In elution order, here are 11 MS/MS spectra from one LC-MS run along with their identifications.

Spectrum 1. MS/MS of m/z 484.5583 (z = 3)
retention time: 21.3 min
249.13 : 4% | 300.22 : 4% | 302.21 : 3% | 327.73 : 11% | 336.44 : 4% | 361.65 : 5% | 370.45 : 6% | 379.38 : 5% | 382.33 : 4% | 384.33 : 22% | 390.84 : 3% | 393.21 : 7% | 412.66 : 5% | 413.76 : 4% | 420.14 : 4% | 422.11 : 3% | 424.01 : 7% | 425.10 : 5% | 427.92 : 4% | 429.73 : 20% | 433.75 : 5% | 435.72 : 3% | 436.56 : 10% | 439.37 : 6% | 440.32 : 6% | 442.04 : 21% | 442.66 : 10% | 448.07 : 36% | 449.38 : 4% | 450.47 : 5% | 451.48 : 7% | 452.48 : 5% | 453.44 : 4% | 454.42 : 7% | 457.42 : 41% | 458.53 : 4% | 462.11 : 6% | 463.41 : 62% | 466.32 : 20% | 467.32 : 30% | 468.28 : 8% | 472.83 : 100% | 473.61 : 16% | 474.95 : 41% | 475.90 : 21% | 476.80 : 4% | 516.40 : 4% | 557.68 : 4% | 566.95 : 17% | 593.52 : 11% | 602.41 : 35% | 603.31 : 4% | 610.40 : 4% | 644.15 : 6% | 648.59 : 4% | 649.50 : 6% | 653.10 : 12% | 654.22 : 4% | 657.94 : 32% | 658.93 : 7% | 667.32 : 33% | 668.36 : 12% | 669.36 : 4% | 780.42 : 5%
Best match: M(ox)TATNHLGTSGMSK (confidence 99%)
Assigned peaks:
ion	m/z
b9-H2O^2	463.41
y12^2	602.41
y7	667.32
b7-H2O^2	384.33
y11^2	566.95
y13^2 or b13^2	653.10
y7 13C	668.36
y12-H2O^2	593.52
y8	780.42
b2	249.13

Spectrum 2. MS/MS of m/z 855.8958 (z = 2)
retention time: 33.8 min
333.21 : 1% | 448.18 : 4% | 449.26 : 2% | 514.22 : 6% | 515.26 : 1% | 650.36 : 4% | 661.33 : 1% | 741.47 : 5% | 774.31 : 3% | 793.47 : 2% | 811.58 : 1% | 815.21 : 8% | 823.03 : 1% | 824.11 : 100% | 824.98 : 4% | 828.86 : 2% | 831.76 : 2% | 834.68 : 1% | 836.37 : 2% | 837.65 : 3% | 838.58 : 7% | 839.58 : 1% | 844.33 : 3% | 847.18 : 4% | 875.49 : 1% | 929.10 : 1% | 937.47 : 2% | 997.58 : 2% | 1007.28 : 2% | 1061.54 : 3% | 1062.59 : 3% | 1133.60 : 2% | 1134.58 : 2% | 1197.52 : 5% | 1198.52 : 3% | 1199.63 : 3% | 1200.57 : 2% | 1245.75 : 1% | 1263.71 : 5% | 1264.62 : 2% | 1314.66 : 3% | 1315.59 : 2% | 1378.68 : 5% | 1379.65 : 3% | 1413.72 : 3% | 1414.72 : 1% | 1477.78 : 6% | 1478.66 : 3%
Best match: IREDM(ox)LTGESDDVSK (confidence 99%)
Assigned peaks:
ion	m/z
b4	514.22
b13	1477.78
b11	1263.71
y11	1197.52
b12	1378.68
y4	448.18
y6	650.36
b9	1061.54
b12 13C	1379.65
b13 13C	1478.66
b6	774.31
y11 13C	1198.52
b11 13C	1264.62
b4 13C	515.26
b7	875.49
y3	333.21

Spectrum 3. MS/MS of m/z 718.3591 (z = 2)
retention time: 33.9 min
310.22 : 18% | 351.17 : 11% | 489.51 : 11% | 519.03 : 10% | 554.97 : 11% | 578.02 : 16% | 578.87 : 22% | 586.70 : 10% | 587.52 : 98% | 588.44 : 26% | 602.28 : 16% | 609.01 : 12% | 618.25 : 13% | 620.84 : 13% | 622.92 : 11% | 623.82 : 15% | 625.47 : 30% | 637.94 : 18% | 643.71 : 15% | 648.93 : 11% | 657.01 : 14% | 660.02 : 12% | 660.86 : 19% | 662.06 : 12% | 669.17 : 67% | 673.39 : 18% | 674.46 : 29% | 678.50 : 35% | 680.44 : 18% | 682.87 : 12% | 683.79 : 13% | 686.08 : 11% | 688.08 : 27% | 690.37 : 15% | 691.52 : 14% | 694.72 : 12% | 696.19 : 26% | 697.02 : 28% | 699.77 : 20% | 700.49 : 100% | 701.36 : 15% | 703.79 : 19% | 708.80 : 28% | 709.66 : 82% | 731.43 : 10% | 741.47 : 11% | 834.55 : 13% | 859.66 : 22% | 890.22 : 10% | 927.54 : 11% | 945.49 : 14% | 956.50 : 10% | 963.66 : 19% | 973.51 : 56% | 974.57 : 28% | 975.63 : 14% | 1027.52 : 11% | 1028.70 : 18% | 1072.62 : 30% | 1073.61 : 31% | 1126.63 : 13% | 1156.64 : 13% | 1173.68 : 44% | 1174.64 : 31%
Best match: VYTVNKEEYYK (confidence 99%)
Assigned peaks:
ion	m/z
y9^2	587.52
parent-H2O^2	709.66
y10^2	669.17
y7	973.51
y9	1173.68
y9 13C	1174.64
y8	1072.62
y7 13C	974.57
b8	963.66
y2	310.22
y4	602.28
b8-H2O	945.49
b9	1126.63
b7	834.55
y9-NH3	1156.64
y7-NH3	956.50
y5	731.43

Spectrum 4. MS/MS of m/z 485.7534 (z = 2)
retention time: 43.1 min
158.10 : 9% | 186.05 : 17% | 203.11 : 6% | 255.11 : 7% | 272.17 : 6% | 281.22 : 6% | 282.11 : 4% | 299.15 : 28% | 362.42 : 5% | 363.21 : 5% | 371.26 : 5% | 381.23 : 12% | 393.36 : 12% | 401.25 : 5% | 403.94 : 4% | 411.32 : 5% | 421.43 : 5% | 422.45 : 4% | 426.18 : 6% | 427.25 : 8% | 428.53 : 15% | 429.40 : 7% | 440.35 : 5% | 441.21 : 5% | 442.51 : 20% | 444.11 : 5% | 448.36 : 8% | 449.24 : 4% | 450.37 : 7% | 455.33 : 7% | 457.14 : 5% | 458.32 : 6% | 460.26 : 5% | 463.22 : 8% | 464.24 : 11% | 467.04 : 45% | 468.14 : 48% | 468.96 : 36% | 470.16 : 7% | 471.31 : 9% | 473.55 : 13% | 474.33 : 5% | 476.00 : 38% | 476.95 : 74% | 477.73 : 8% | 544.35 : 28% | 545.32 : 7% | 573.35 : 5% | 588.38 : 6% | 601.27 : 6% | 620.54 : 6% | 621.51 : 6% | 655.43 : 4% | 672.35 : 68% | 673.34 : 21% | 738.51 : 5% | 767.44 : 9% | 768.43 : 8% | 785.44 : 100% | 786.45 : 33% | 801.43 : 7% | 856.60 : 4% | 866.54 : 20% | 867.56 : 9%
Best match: NALQYSFK (confidence 99%)
Assigned peaks:
ion	m/z
y6	785.44
parent-H2O^2	476.95
y5	672.35
y6 13C	786.45
b3	299.15
y4	544.35
y5 13C	673.34
b2	186.05
y6^2	393.36
y3	381.23
a2	158.10
y6-H2O	767.44
b4	427.25
y4 13C	545.32
b3-H2O	281.22
b5-NH3	573.35
y7	856.60

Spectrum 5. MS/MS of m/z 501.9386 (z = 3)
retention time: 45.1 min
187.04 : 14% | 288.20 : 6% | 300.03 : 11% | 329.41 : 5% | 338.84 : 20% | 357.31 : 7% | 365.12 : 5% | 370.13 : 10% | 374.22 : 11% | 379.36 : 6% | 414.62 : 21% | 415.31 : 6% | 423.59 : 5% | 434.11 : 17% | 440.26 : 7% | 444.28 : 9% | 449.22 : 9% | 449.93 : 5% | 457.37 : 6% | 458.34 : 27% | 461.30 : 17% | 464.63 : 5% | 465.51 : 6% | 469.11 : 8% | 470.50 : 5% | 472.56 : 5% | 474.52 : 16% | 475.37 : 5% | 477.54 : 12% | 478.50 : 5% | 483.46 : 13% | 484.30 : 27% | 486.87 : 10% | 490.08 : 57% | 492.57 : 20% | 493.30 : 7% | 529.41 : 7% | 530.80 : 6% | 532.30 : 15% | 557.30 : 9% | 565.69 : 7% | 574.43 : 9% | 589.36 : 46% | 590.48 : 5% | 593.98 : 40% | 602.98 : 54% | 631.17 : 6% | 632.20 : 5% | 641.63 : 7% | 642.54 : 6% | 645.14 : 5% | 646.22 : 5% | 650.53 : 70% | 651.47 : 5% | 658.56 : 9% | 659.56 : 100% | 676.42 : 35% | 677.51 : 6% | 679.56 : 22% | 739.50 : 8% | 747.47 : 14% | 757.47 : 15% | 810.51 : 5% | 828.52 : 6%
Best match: GEIGSLTVASGASQVK (confidence 99%)
Assigned peaks:
ion	m/z
y14^2	659.56
y14-H2O^2	650.53
y13^2	602.98
y6	589.36
y13-H2O^2	593.98
y7	676.42
b10^2	458.34
b15^2	679.56
y7^2	338.84
y4	461.30
y10^2	474.52
y5	532.30
b8	757.47
y8	747.47
b2	187.04
y3	374.22
b11^2	486.87
b5	444.28
b10-H2O^2	449.22
y12^2	574.43
b6	557.30
b9	828.52
y7 13C	677.51
b8^2	379.36
y11^2	530.80
y6 13C	590.48

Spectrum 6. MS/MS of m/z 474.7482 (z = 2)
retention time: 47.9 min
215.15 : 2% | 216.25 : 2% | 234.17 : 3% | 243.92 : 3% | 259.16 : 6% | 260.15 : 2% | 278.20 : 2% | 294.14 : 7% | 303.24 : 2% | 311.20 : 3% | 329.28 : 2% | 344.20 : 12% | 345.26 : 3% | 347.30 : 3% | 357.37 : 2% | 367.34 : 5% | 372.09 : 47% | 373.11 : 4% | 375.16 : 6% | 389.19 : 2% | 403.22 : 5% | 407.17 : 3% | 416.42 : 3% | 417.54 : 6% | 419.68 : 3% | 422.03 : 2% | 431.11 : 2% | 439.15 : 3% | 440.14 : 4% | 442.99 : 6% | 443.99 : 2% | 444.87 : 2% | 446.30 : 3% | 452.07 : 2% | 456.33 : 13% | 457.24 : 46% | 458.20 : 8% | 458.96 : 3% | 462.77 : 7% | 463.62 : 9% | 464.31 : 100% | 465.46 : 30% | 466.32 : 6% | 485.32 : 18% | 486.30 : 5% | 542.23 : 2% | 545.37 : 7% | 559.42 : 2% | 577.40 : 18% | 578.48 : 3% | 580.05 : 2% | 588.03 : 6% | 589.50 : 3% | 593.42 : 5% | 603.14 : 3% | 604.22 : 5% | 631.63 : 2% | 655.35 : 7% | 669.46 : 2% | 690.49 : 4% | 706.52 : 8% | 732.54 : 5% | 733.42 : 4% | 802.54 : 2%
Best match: (pyro)-QM(ox)IIGIM(ox)K (confidence 99%)
Assigned peaks:
ion	m/z
y4	464.31
b3	372.09
y4 13C	465.46
b4	485.32
y5	577.40
a3	344.20
y2	294.14
b6	655.35
b2	259.16
b4 13C	486.30
b3 13C	373.11
y6	690.49
y5 13C	578.48
b5	542.23

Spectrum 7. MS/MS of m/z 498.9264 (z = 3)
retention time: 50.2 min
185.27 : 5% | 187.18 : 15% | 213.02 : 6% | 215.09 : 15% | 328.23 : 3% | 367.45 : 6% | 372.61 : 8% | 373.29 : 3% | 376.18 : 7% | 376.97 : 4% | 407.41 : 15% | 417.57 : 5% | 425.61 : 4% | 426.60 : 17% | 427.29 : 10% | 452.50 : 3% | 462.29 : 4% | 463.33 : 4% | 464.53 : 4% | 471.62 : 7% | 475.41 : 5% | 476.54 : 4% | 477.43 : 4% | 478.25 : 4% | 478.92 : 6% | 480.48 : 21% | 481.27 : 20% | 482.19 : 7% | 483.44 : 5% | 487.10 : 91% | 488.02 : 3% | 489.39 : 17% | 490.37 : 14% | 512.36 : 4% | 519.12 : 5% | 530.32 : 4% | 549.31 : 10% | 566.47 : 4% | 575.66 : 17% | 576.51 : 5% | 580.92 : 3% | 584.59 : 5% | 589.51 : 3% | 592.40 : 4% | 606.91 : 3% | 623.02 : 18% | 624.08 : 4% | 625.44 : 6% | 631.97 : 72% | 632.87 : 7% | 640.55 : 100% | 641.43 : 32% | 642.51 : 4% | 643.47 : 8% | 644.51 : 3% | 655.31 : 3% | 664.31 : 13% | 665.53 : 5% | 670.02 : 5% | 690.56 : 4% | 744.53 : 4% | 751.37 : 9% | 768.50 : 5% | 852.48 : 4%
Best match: TLITTLTSDSNNSK (confidence 99%)
Assigned peaks:
ion	m/z
y12^2	640.55
y8^2	426.60
a2	187.18
b2	215.09
b8-H2O^2	407.41
y6	664.31
y5	549.31
y7	751.37
b6	643.47
y7^2	376.18
b6-H2O	625.44
y4	462.29
y8	852.48
b7	744.53
b5	530.32
b5-H2O	512.36
b6 13C	644.51
b3	328.23

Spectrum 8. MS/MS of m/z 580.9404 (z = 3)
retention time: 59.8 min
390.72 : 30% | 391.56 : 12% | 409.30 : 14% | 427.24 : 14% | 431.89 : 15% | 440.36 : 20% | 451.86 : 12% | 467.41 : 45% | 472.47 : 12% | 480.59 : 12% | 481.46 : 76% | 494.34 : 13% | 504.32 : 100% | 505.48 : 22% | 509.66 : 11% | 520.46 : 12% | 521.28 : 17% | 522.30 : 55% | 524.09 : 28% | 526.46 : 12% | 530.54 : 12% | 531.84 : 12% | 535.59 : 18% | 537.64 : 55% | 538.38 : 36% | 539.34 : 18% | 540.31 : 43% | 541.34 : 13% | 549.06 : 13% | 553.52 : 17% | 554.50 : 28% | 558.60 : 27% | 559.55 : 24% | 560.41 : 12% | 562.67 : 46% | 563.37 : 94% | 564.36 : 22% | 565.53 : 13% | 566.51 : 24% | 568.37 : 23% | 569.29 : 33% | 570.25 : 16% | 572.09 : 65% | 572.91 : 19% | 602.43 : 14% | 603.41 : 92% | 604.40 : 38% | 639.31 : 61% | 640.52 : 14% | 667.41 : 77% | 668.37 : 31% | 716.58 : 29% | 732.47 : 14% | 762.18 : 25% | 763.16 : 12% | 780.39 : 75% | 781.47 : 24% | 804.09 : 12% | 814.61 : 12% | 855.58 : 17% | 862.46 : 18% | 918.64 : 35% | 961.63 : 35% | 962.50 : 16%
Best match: AFNREDEVIEEFDK (confidence 99%)
Assigned peaks:
ion	m/z
y5	667.41
b8^2	481.46
y6	780.39
y9^2	562.67
y4	538.38
b8	961.63
y5 13C	668.37
y12^2	762.18
y6 13C	781.47
y7^2	440.36
b7	862.46
b8 13C	962.50
y3	409.30
b10^2	602.43

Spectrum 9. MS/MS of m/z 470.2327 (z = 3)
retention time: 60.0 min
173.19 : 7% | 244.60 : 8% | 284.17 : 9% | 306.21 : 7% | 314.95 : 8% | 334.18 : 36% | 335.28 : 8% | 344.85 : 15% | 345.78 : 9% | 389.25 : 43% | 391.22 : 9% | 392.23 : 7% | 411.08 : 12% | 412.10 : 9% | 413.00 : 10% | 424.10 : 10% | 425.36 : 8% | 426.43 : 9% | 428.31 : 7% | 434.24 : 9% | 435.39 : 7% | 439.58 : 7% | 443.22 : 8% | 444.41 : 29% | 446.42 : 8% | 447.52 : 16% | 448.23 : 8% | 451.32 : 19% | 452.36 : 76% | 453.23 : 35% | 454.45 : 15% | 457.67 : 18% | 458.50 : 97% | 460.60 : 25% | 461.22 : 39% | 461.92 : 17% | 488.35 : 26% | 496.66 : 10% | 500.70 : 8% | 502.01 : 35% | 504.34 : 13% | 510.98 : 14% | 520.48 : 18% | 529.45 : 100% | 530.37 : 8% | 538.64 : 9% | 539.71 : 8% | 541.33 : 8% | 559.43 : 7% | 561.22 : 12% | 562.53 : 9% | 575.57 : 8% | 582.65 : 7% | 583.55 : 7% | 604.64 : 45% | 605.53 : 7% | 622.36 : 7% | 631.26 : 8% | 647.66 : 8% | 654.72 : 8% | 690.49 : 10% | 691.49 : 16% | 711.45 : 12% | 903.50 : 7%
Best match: FWGLGSDGTVGANK (confidence 99%)
Assigned peaks:
ion	m/z
y12-H2O^2	529.45
b9-H2O^2	452.36
y4	389.25
b9^2	461.22
b2	334.18
b10-H2O^2	502.01
y10-H2O^2	444.41
y5	488.35
b10^2	510.98
b4	504.34
b5	561.22
y12^2	538.64
b3	391.22
y5^2	244.60
b9-H2O	903.50
y13-H2O^2	622.36
a2	306.21

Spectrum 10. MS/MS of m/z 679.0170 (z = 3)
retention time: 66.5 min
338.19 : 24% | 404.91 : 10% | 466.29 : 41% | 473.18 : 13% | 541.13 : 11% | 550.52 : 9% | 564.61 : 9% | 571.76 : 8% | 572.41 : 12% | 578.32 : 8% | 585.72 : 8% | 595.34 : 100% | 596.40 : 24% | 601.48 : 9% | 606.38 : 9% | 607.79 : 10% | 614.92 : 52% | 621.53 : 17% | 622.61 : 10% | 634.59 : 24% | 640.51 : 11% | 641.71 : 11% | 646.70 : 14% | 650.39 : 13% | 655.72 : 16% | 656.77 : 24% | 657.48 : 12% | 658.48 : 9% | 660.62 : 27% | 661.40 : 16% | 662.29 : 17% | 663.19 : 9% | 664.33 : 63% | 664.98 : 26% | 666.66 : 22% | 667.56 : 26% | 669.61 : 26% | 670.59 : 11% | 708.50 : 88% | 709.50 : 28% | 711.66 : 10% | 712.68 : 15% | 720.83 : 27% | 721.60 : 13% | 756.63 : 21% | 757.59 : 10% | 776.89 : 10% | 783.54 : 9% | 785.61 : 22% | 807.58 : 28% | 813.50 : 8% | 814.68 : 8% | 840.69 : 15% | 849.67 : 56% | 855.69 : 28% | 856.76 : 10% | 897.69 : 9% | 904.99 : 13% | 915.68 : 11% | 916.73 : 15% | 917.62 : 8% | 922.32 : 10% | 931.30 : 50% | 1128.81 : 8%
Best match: KVDNSLVVDEEVIEQYR (confidence 99%)
Assigned peaks:
ion	m/z
y4	595.34
y5	708.50
b12^2	664.33
b15^2	849.67
b11^2	614.92
b16^2	931.30
y3	466.29
b8	855.69
y5 13C	709.50
y6	807.58
y4 13C	596.40
y2	338.19
b14^2	785.61
b7	756.63
b6	657.48
y10^2 or b6-NH3	640.51
b8 13C	856.76
b7 13C	757.59
b10^2	550.52

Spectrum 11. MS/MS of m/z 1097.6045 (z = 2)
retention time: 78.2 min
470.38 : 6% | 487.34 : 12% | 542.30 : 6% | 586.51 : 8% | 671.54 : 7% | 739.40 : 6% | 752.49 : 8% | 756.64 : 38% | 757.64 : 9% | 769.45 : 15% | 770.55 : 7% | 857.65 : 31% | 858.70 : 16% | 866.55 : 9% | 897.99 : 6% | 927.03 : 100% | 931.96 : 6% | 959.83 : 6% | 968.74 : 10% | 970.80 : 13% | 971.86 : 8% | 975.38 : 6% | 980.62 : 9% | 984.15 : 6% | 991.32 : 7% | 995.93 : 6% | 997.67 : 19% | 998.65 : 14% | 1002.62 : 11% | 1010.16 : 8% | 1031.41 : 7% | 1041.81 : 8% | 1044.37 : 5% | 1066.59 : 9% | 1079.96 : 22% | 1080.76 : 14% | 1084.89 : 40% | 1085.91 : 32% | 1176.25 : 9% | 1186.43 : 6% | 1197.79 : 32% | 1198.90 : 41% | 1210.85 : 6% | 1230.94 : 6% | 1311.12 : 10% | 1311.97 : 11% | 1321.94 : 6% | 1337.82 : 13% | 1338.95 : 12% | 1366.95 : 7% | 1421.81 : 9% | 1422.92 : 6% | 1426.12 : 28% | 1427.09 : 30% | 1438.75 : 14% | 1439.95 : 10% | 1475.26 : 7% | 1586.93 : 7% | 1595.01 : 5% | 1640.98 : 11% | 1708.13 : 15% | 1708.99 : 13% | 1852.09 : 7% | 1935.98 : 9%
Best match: DLNPDDVDILNLTGLVNLLK (confidence 99%)
Assigned peaks:
ion	m/z
y10	1084.89
y7	756.64
y11	1197.79
y10 13C	1085.91
y8	857.65
y13 13C	1427.09
y13	1426.12
b9	997.67
y8 13C	858.70
b16	1708.13
b7	769.45
b13	1438.75
b9 13C	998.65
b12	1337.82
y9	970.80
b16 13C	1708.99
y4	487.34
b12 13C	1338.95
y12	1311.12
y7 13C	757.64
b13-NH3	1421.81
b9-NH3	980.62
b8-H2O	866.55
y9 13C	971.86
y5	586.51
b7-NH3	752.49
y17	1852.09
y19-H2O^2	1031.41
b7 13C	770.55
b13-NH3 13C	1422.92
y4-NH3	470.38

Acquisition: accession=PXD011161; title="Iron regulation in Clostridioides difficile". Sample from Clostridioides difficile 050-P50-2011. The study examines how Clostridioides difficile adapts to iron limitation and what role the ferric uptake regulator Fur plays, using transcriptomics, proteomics and metabolomics. Wild type and a fur mutant were grown in minimal medium with low (0.2 µM) or high (15 µM) iron and harvested in exponential phase. Cells lysed by sonication in urea/thiourea/CHAPS buffer, acetone precipitation, SDS-PAGE with lanes cut into 10 slices, in-gel trypsin digestion; nanoLC (self-packed C18, 80 min acetic acid/acetonitrile gradient) on an Orbitrap Elite. Sample details: material: cells (cytoplasmic proteome); genotype: wild type; treatment: high iron; dose: 15 µM iron; time: exponential growth phase; medium: Clostridium difficile minimal medium (CDMM). Digest: trypsin. Mass spectrometer LTQ Orbitrap Elite, fragmentation CID. MS2 resolution: low (0.5 m/z tolerance).